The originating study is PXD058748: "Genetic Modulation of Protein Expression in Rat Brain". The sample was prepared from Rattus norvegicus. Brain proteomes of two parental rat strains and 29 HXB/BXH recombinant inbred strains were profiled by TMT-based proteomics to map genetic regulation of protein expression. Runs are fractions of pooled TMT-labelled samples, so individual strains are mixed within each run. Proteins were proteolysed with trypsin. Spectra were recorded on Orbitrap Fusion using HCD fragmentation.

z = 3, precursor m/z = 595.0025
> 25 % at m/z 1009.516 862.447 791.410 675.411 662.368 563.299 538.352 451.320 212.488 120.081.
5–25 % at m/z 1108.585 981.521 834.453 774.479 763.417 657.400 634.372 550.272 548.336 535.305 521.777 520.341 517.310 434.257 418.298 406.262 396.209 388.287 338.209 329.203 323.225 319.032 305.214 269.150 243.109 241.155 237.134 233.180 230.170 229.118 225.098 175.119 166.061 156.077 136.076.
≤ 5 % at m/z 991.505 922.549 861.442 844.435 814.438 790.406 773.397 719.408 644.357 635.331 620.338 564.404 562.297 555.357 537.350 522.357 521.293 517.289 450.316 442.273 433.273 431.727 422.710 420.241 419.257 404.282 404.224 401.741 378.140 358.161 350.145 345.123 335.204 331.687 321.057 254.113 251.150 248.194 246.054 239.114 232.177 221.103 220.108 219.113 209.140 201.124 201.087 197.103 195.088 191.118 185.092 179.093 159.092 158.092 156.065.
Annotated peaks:
451.320: y1 +K(tmtpro)
538.352: y2 +S
675.411: y3 +H
338.209: y3++
774.479: y4 +V
434.257: b1 +(tmtpro)-E
563.299: b2 +E
662.368: b3 +V
791.410: b4 +E
862.447: b5 +A
1009.516: b6 +F
1108.585: b7 +V
520.341: y2-H2O
657.400: y3-H2O
329.203: y3-H2O++
644.357: b3-H2O
773.397: b4-H2O
844.435: b5-H2O
991.505: b6-H2O
406.262: a1
535.305: a2
634.372: a3
763.417: a4
834.453: a5
981.521: a6
191.118: AF-CO internal
197.103: HS-CO internal
201.087: EA internal
201.124: EV-CO internal
209.140: VH-CO internal
219.113: AF internal
225.098: HS internal
229.118: EV internal
237.134: VH internal
358.161: EVE internal
120.081: Imm-F
305.214: cleaved tag
Likeliest peptide: (tmtpro)-EEVEAFVHSK(tmtpro) (prob. 0.99)
Elemental formula: C68[13C]14H129N15[15N]4O24
Calculated mass: 1781.9809 Da
Precursor error: +2.7 ppm
Explained intensity: 69%
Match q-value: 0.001
Order not shown by the fragments: none